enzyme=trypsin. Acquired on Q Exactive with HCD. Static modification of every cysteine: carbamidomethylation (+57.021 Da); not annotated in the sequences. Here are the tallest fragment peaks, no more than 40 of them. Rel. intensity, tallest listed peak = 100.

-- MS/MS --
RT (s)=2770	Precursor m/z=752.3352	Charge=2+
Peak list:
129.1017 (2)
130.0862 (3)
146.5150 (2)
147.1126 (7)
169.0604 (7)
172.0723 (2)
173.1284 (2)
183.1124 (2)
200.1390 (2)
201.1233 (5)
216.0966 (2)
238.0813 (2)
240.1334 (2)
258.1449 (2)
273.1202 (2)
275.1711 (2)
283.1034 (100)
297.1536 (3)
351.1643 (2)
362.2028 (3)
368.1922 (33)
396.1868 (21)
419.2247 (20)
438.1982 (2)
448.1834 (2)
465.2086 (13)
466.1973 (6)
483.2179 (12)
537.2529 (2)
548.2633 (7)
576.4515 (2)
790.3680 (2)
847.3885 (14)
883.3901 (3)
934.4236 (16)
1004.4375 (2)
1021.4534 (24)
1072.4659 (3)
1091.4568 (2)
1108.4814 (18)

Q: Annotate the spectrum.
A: y1 (147.1126); y2 (275.1711); y3 (362.2028); y4 (419.2247); y5 (548.2633); y7 (790.3680); y8 (847.3885); y9 (934.4236); y10 (1021.4534); y11 (1108.4814); b2 (169.0604); b3 (283.1034); b4 (396.1868); b5 (483.2179); y1-H2O (129.1017); y1-NH3 (130.0862); y2-NH3 (258.1449); y11-NH3 (1091.4568); b5-H2O (465.2086); b5-NH3 (466.1973); a4 (368.1922); int GN (172.0723); int LS-CO (173.1284); int LS-H2O (183.1124); int LS (201.1233); int SQ (216.0966); int GSQ (273.1202)

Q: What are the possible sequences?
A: (pyro)-QGNLSSSGNQEGSQK (99%)

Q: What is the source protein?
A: Filaggrin-2 (FLG2, Q5D862), residues 165 to 179.